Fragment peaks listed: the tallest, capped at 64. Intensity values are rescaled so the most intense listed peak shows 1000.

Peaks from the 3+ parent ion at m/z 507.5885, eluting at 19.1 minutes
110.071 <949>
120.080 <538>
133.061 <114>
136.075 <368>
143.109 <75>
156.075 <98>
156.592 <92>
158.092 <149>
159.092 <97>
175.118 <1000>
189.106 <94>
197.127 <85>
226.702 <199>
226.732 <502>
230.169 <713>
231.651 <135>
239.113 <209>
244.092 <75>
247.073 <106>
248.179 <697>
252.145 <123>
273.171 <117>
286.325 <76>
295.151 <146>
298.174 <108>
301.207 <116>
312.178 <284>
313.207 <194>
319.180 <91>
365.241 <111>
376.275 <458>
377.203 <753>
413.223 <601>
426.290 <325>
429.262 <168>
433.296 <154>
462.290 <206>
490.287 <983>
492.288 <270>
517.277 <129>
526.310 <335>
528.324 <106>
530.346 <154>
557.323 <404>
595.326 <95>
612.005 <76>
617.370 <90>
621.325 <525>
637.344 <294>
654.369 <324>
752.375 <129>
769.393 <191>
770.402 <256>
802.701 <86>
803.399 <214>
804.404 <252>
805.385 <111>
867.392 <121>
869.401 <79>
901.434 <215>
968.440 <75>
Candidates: {"(+229.16)-M(+15.99)LMMDQLTHR": 0.99}
Modified residues: a TMT 6/10/11-plex tag on the N-terminus and oxidation on M1
Formula: C60[13C]4H110N17[15N]O18S3
Share of listed intensity explained: 58%
Bonds covered: 9 of 9
Neutral mass: 1519.744 Da
Ion assignments:
175.118  y(1)
312.178  y(2)
156.592  y(2)^2
413.223  y(3)
526.310  y(4)
654.369  y(5)
769.393  y(6)
377.203  b(1)
490.287  b(2)
621.325  b(3)
752.375  b(4)
867.392  b(5)
158.092  y(1)-NH3
295.151  y(2)-NH3
637.344  y(5)-NH3
319.180  y(5)-NH3^2
426.290  b(2)-CH4SO
557.323  b(3)-CH4SO
803.399  b(5)-CH4SO
462.290  a(2)
239.113  internal-TH
244.092  internal-DQ
247.073  internal-MD
110.071  imm(H)
230.169  tag ion

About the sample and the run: Derived from Arabidopsis thaliana. Conditions of this sample: material: whole seedlings. Digestion protease: trypsin. Acquired on Q Exactive with HCD.